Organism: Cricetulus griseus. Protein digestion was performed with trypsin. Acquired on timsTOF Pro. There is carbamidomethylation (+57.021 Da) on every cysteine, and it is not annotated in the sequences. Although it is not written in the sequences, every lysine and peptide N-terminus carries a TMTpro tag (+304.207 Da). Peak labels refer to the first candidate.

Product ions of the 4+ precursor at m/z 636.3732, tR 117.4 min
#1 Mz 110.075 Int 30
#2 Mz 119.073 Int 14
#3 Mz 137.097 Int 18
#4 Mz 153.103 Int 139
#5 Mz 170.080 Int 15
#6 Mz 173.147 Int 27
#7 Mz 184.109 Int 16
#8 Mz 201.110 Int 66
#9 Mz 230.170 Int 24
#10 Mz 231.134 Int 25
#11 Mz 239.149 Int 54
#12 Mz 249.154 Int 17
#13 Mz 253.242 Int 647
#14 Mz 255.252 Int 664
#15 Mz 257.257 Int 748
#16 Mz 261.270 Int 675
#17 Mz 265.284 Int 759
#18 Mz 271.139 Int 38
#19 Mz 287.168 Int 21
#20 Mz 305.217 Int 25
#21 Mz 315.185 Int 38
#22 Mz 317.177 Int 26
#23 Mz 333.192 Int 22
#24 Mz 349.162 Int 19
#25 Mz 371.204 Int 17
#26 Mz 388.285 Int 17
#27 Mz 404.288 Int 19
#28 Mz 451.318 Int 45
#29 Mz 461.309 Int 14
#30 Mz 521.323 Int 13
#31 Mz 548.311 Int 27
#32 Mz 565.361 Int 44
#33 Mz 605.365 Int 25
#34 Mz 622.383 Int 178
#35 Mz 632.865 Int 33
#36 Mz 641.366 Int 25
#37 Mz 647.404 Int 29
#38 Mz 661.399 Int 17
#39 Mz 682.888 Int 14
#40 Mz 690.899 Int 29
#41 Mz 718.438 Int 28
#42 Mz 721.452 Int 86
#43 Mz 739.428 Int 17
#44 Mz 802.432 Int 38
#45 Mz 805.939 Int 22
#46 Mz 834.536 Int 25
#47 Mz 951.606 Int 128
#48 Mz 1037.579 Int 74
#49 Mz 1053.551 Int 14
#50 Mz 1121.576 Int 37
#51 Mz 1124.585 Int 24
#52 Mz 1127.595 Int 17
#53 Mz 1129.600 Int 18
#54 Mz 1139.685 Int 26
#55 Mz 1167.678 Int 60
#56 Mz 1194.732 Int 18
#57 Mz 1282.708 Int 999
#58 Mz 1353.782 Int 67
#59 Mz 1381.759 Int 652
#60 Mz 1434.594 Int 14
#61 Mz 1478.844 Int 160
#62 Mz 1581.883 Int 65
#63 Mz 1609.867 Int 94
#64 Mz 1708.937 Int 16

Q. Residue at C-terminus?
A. Lysine (K).

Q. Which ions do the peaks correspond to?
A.
mz,ion
451.32,y1
565.36,y2
622.38,y3
721.45,y4
834.54,y5
404.29,b1
951.61,b3
1167.68,b5
1282.71,b6
1381.76,b7
1478.84,b8
1609.87,b9
1708.94,b10
605.37,y3-17
682.89,b7-17^2+
1037.58,b14-18^2+
1139.69,a5
1353.78,a7
1581.88,a9
271.14,internal VGN

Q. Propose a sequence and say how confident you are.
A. VKDSEDVPMVLVGNK
How sure: secure